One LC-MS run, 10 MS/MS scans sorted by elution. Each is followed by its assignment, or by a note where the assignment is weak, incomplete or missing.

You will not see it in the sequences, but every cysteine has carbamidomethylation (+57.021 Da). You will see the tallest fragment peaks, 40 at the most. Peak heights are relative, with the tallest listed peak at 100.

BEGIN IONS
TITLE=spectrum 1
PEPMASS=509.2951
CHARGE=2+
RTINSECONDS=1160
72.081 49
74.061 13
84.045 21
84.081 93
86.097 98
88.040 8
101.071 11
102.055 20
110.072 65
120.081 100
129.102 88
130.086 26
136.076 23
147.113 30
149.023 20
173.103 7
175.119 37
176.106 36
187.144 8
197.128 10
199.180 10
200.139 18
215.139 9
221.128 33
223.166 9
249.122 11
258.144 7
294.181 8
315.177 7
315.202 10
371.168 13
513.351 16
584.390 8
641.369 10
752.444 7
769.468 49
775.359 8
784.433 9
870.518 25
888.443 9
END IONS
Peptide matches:
* FTGQLRPAK (99%)
Elemental formula: C46H76N14O12; Calculated monoisotopic mass: 1016.5767 Da; Explained intensity: 62%; Precursor neutral mass: 1016.576 Da
Annotation: {"147.113": "y1", "315.202": "y3", "584.390": "y5", "769.468": "y7", "870.518": "y8", "249.122": "b2", "129.102": "y1-H2O", "130.086": "y1-NH3", "200.139": "y2-H2O", "752.444": "y7-NH3", "221.128": "a2", "74.061": "Imm-T", "84.045": "Imm-Q-NH3", "84.081": "Imm-K-NH3", "86.097": "Imm-L/I", "101.071": "Imm-Q", "120.081": "Imm-F"}

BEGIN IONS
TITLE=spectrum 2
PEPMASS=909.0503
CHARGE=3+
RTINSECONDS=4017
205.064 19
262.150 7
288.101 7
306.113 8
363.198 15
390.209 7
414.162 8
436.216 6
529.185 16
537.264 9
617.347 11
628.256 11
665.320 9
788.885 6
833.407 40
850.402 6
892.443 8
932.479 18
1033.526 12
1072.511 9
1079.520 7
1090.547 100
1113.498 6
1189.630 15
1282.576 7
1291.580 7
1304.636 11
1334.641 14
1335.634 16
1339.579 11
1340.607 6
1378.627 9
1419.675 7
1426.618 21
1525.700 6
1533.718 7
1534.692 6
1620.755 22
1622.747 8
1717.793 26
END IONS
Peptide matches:
* M(ox)GTM(ox)SSFGPSHFSGPNSSTMQTSSSR (90%)
Elemental formula: C109H169N33O43S3; Calculated monoisotopic mass: 2724.1214 Da; Explained intensity: 19%; Organism: Schistosoma mansoni; Precursor neutral mass: 2724.129 Da
Annotation: {"262.150": "y2", "436.216": "y4", "537.264": "y5", "665.320": "y6", "1282.576": "y12", "1339.579": "y13", "1426.618": "y14", "205.064": "b2", "306.113": "b3", "288.101": "b3-H2O"}

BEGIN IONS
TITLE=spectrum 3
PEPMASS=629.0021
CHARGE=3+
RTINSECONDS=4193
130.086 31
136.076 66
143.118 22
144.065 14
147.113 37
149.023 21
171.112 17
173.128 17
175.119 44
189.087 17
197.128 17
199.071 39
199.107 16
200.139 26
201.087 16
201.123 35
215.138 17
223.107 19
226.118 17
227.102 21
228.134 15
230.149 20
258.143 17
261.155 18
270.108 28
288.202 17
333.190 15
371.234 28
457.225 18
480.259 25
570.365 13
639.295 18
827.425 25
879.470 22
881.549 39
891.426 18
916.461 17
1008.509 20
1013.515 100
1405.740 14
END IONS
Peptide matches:
* FGKFPSAVTHNEPLVNK (90%)
Elemental formula: C87H133N23O24; Calculated monoisotopic mass: 1883.9894 Da; Explained intensity: 15%; Precursor neutral mass: 1883.984 Da
Annotation: {"147.113": "y1", "261.155": "y2", "570.365": "y5", "1405.740": "y13", "333.190": "b3", "480.259": "b4", "130.086": "y1-NH3"}

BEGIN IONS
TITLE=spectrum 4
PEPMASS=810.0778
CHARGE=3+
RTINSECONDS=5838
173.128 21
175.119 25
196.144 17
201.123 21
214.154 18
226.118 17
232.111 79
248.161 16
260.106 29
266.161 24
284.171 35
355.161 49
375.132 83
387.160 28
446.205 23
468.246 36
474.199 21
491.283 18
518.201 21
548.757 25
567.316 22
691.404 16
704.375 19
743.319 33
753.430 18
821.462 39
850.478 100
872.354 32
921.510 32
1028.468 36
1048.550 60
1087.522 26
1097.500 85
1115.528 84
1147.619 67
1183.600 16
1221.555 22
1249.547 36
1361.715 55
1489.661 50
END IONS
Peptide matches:
* QIHNMHIGNSLFDAPGAEIVHK (60%)
* something unlisted (40%)
Precursor neutral mass: 2427.212 Da
Annotation: {"284.171": "y2", "753.430": "y7", "850.478": "y8", "921.510": "y9", "1183.600": "y11", "266.161": "y2-H2O", "1028.468": "b9-NH3", "214.154": "a2"}
Probable second peptide in the scan: RDDMPQEYTLHFNGM(ox)ESLTK/3 at m/z 810.04, with y2 248.161, b3 387.160, b4 518.201, b7 872.354, b10 1249.547

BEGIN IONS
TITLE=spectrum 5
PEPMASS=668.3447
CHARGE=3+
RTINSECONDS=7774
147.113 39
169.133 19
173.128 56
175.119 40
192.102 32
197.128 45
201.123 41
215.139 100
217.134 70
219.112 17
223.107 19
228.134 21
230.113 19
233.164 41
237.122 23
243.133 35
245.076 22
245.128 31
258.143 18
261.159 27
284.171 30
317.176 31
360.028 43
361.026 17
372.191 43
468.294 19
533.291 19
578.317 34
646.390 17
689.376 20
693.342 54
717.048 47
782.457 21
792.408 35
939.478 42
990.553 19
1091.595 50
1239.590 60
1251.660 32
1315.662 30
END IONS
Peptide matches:
* ELFAAGVTGDM(ox)LNSLALHK (90%)
Elemental formula: C88H143N23O28S; Calculated monoisotopic mass: 2002.0194 Da; Explained intensity: 28%; Organism: Schistosoma mansoni; Precursor neutral mass: 2002.012 Da
Annotation: {"147.113": "y1", "284.171": "y2", "468.294": "y4", "782.457": "y7", "1315.662": "y12", "243.133": "b2", "1251.660": "y12-CH4SO", "372.191": "b3-H2O", "215.139": "a2", "228.134": "internal-AGV", "258.143": "internal-GVT"}
Probable second peptide in the scan: YTQLFIGNEFVDSESKK/3 at m/z 669.00, with y5 578.317, y6 693.342, y7 792.408, y8 939.478, y11 1239.590

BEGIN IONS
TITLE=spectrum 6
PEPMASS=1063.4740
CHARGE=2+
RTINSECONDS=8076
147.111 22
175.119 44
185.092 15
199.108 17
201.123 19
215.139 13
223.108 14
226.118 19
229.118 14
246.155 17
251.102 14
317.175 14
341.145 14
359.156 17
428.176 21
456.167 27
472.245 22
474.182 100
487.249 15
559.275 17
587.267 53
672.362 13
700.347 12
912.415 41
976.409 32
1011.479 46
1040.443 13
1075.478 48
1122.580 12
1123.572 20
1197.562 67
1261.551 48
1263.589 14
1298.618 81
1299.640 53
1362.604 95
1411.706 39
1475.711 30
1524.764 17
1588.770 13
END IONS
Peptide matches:
* DDKDILTWVNEQM(ox)M(ox)EAR (90%)
Elemental formula: C88H140N24O33S2; Calculated monoisotopic mass: 2124.9456 Da; Explained intensity: 41%; Precursor neutral mass: 2124.933 Da
Annotation: {"175.119": "y1", "246.155": "y2", "359.156": "b3", "474.182": "b4", "587.267": "b5", "700.347": "b6", "976.409": "b16^2", "1075.478": "y9-CH4SO", "1362.604": "y11-CH4SO", "1588.770": "y13-CH4SO", "341.145": "b3-H2O", "456.167": "b4-H2O", "559.275": "a5"}

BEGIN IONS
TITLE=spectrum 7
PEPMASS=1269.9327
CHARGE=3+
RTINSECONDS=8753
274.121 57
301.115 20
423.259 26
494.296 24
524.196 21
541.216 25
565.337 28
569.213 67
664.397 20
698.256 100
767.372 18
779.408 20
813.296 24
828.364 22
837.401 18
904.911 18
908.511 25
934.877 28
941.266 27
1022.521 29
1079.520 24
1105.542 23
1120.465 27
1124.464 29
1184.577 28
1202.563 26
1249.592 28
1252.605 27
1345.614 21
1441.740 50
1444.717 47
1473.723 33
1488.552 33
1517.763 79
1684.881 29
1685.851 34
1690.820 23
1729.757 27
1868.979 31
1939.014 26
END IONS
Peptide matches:
* NADMHEDM(ox)QETAVHTAAAALDKYEIEKDVAAYIK (90%)
Elemental formula: C163H255N43O58S2; Calculated monoisotopic mass: 3806.7768 Da; Explained intensity: 40%; Organism: Schistosoma mansoni; Precursor neutral mass: 3806.776 Da
Annotation: {"423.259": "y3", "494.296": "y4", "565.337": "y5", "664.397": "y6", "1441.740": "y12", "1684.881": "y14", "1868.979": "y16", "301.115": "b3", "569.213": "b5", "698.256": "b6", "813.296": "b7", "1488.552": "b13", "934.877": "b17^2", "541.216": "a5"}

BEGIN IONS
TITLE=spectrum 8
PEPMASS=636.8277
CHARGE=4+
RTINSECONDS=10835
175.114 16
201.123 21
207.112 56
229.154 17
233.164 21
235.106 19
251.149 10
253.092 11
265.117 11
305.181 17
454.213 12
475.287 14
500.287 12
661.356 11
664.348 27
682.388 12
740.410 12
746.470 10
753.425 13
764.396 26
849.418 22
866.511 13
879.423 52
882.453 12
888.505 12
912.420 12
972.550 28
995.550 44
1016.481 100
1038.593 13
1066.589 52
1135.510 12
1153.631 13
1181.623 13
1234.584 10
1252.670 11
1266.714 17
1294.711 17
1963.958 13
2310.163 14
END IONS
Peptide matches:
* YAIDRPSLIAEWLHDSMAGLGTK (90%)
Elemental formula: C114H178N30O34S; Calculated monoisotopic mass: 2543.2842 Da; Explained intensity: 39%; Precursor neutral mass: 2543.282 Da
Annotation: {"305.181": "y3", "475.287": "y5", "764.396": "y8", "879.423": "y9", "1016.481": "y10", "235.106": "b2", "201.123": "y4-NH3^2", "207.112": "a2", "251.149": "internal-LH", "253.092": "internal-HD"}

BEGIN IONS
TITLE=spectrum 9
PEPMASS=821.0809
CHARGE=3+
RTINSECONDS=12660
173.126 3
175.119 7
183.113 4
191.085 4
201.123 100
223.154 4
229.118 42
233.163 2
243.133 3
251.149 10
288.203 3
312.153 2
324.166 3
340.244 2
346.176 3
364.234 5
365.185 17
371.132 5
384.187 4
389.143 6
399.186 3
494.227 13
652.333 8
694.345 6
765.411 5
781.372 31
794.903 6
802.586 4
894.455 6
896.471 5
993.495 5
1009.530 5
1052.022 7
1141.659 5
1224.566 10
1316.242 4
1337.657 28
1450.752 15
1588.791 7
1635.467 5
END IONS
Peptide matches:
* DLMSGTGVIHIIENSISSLESMK (90%)
Elemental formula: C104H177N27O37S2; Calculated monoisotopic mass: 2460.2240 Da; Explained intensity: 71%; Organism: Schistosoma mansoni; Precursor neutral mass: 2460.221 Da
Annotation: {"365.185": "y3", "494.227": "y4", "694.345": "y6", "781.372": "y7", "894.455": "y8", "1224.566": "y11", "1337.657": "y12", "1450.752": "y13", "229.118": "b2", "201.123": "a2", "223.154": "internal-IH-CO", "243.133": "internal-IE", "251.149": "internal-IH", "364.234": "internal-IHI"}

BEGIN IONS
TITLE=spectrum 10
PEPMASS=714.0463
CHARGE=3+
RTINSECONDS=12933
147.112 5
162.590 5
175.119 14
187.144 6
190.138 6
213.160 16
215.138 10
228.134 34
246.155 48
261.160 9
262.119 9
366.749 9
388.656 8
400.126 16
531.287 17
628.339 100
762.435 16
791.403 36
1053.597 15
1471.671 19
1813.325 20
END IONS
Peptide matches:
* LNLAFLATLFNMYPGLDAR (90%)
Elemental formula: C100H154N24O26S; Calculated monoisotopic mass: 2139.1187 Da; Explained intensity: 67%; Precursor neutral mass: 2139.117 Da
Annotation: {"175.119": "y1", "246.155": "y2", "531.287": "y5", "628.339": "y6", "791.403": "y7", "228.134": "b2", "187.144": "internal-TL-CO", "215.138": "internal-TL", "261.160": "internal-FL", "262.119": "internal-FN"}

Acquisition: The sample is from Schistosoma mansoni. Sample details: material: male posterior third (back end); time: adult, 45 days after mouse infection; sex: male. The digestion used trypsin.